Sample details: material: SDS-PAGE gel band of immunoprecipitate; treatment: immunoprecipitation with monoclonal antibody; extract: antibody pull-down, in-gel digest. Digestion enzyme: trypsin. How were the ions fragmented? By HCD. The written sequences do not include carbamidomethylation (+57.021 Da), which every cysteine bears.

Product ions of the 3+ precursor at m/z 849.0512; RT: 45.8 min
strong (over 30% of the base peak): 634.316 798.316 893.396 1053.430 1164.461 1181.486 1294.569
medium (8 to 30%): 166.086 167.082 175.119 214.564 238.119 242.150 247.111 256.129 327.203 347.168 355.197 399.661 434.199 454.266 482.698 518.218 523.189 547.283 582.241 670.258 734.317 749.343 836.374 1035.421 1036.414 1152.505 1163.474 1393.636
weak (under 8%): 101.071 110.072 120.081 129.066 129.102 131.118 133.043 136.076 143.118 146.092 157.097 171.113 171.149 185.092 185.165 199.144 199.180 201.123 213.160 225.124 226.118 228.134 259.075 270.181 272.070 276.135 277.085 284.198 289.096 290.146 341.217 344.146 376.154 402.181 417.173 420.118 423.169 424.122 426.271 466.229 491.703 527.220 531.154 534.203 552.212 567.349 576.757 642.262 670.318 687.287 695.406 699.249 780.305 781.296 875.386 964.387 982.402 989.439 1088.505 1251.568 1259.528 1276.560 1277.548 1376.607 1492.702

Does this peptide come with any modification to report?
Yes, record oxidation on M2 and oxidation on M4.

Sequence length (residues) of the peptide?
The peptide has 23 residues.

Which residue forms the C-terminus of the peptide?
Arginine, R.

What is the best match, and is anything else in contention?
{"VM[Oxidation]EM[Oxidation]FQPSAVVLQCGSDSLSGDR": "99%"}

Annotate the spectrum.
101.071 imm(Q)
120.081 imm(F)
133.043 imm(C(cam))
143.118 AV-28 internal
157.097 PS-28 internal
167.082 PS-18 internal
171.113 AV internal
171.149 VV-28 internal
175.119 y(1)
185.092 PS internal
185.165 VL-28 internal
199.144 VV internal
201.123 SL internal
213.160 VL internal
226.118 QP internal
238.119 PSA-18 internal
242.150 LQ internal
247.111 b(2)
256.129 PSA internal
259.075 M[Oxidation]E-18 internal
270.181 AVV internal
276.135 FQ internal
277.085 M[Oxidation]E internal
289.096 QC internal
290.146 y(2)
341.217 VLQ internal
347.168 y(3)
355.197 PSAV internal
376.154 b(3)
402.181 LQC internal
417.173 y(4)-17
420.118 CGSD internal
423.169 M[Oxidation]FQ internal
424.122 M[Oxidation]EM[Oxidation] internal
434.199 y(4)
454.266 PSAVV internal
523.189 b(4)
527.220 y(10)^2
547.283 y(5)
552.212 EM[Oxidation]FQ internal
567.349 PSAVVL internal
582.241 y(11)-18^2
634.316 y(6)
642.262 a(5)
670.258 b(5)
734.317 b(6)-64
749.343 y(7)
780.305 b(6)-18
781.296 b(6)-17
798.316 b(6)
836.374 y(8)
875.386 y(9)-18
893.396 y(9)
964.387 b(8)-18
982.402 b(8)
989.439 b(9)-64
1035.421 b(9)-18
1036.414 b(9)-17
1053.430 b(9)
1088.505 b(10)-64
1152.505 b(10)
1163.474 y(11)-18
1164.461 y(11)-17
1181.486 y(11)
1251.568 b(11)
1276.560 y(12)-18
1277.548 y(12)-17
1294.569 y(12)
1376.607 y(13)-17
1393.636 y(13)